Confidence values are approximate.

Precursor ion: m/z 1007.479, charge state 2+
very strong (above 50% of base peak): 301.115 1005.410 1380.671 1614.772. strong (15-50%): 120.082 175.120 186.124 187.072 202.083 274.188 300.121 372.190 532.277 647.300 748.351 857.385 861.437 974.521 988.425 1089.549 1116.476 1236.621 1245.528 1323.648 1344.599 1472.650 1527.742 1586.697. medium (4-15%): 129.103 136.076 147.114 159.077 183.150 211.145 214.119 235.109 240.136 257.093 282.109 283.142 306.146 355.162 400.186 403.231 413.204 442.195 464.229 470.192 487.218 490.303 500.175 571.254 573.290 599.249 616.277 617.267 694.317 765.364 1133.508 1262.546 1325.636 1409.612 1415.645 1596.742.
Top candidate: GENVSFGSFDILTDEEVR (confident, 99%)
Explained intensity: 59%
Backbone bonds with an ion: 16 of 17
Residues whose order the peaks leave open: G1-E2
Fragment annotation:
1380.671	y12
1614.772	y14
301.115	b3
1527.742	y13
748.351	y6
974.521	y8
861.437	y7
532.277	y4
1089.549	y9
187.072	b2
175.120	y1
1323.648	y11
1236.621	y10
120.082	immonium F
372.190	a4
274.188	y2
647.300	y5
186.124	internal-NV-28
616.277	b6-18
400.186	b4
214.119	internal-NV
235.109	internal-SF
470.192	b5-17
487.218	b5
159.077	a2
403.231	y3

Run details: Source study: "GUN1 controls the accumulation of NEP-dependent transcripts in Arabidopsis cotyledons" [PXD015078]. The specimen is from Arabidopsis thaliana. Experimental condition: strain: Col-0; genotype: wild type; material: seedlings (cotyledons); treatment: none (no lincomycin); time: 6 days after sowing; extract: soluble protein fraction. The enzyme used for digestion was trypsin. Analysis was carried out on Q Exactive.